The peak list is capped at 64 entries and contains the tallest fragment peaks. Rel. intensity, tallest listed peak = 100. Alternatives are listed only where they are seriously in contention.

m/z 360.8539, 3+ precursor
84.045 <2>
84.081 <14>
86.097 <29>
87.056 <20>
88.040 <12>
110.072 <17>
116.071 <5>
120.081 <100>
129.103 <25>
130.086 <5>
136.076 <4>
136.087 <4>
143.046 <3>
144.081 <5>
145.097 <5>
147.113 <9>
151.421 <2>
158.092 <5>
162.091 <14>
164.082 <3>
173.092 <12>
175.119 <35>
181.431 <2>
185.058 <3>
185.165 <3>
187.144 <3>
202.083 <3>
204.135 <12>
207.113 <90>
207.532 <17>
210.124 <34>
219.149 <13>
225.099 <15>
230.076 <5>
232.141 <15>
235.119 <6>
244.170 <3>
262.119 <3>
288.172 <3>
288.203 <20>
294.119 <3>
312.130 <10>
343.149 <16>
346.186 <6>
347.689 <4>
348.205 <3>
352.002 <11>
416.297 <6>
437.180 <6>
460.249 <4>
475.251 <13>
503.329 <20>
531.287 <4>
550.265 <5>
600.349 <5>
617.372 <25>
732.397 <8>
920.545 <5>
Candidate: SFNDNSKIR
P(correct): 0.99
Modifications: none | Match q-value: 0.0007 | Organism: Saccharomyces cerevisiae | Measured neutral mass: 1079.540 Da
Ion assignments: y_1 175.12, y_2 288.20, y_3 416.30, y_4 503.33, y_5 617.37, y_6 732.40, y_1-NH3 158.09, y_5-NH3 600.35, a_2 207.11, internal NS 202.08, internal ND 230.08, internal FN 262.12, imm(K-NH3) 84.08, imm(L/I) 86.10, imm(N) 87.06, imm(D) 88.04, imm(F) 120.08

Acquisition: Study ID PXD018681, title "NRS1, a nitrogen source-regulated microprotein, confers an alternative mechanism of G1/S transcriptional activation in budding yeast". Source organism: Saccharomyces cerevisiae. Conditions of this sample: strain: S288C (BY4741); material: cells; extract: anti-MYC immunoprecipitate. The protease used was trypsin. Analysis was carried out on Q Exactive HF.